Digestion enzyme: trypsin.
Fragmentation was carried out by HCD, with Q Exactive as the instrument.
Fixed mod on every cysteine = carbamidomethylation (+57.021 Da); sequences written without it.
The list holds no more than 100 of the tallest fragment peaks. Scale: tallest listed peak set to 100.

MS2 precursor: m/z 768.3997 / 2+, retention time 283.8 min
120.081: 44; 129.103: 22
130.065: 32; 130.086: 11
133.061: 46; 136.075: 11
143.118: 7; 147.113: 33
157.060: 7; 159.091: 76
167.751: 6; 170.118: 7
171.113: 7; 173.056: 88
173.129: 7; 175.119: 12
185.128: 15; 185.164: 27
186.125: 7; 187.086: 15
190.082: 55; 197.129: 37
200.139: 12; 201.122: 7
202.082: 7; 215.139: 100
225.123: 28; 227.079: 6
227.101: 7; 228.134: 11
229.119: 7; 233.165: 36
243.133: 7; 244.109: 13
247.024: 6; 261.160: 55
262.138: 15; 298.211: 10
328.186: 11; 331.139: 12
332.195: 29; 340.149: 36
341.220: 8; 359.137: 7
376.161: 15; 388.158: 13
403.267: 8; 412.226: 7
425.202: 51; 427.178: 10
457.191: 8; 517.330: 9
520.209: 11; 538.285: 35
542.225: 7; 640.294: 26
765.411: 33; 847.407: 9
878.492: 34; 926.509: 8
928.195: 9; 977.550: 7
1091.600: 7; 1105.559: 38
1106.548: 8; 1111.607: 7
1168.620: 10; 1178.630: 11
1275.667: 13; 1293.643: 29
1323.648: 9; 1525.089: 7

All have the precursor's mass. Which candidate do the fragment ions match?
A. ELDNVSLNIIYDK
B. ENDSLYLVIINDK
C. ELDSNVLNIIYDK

Answer C: ELDSNVLNIIYDK.

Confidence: 99%
Explained peaks: 147.11 -> y1 +K; 262.14 -> y2 +D; 425.20 -> y3 +Y; 538.29 -> y4 +I; 765.41 -> y6 +NI; 878.49 -> y7 +L; 977.55 -> y8 +V; 1091.60 -> y9 +N; 1178.63 -> y10 +S; 243.13 -> b2 +EL; 1111.61 -> b10; 129.10 -> y1-H2O; 130.09 -> y1-NH3; 1275.67 -> y11-H2O; 225.12 -> b2-H2O; 340.15 -> b3-H2O; 427.18 -> b4-H2O; 640.29 -> b6-H2O; 215.14 -> a2; 136.08 -> imm(Y)